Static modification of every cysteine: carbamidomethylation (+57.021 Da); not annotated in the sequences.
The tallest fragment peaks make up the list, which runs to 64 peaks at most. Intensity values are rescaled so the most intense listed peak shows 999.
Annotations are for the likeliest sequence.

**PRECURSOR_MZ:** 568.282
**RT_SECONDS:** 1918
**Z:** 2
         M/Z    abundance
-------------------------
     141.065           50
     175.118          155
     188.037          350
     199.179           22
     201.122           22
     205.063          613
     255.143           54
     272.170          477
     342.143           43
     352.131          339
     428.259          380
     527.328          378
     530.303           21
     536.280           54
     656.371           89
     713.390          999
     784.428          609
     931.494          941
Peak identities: y7 713.390, y9 931.494, b2 205.063, y8 784.428, y2 272.170, y4 428.259, y5 527.328, b3 352.131, y1 175.118, y6 656.371, prec-64^2 536.280, y2-17 255.143, b2-64 141.065
Peptide: GM(+15.99)FAGEVGVPR
Reliability: secure, 99%
Runners-up: none close
Modifications: oxidation on M2 | Chemical formula: C49H78N14O15S | Monoisotopic mass: 1134.5492 Da | Explained intensity: 92% | Cleavages seen: 8 of 10 | Observed mass: 1134.549 Da | Residues whose order the peaks leave open: G1-M2, G8-V9

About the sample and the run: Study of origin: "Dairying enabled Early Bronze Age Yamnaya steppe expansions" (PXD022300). Recorded for this sample: organism: Homo sapiens; material: dental calculus (ancient). Digestion of the proteins employed trypsin. Note that the instrument was Q Exactive HF.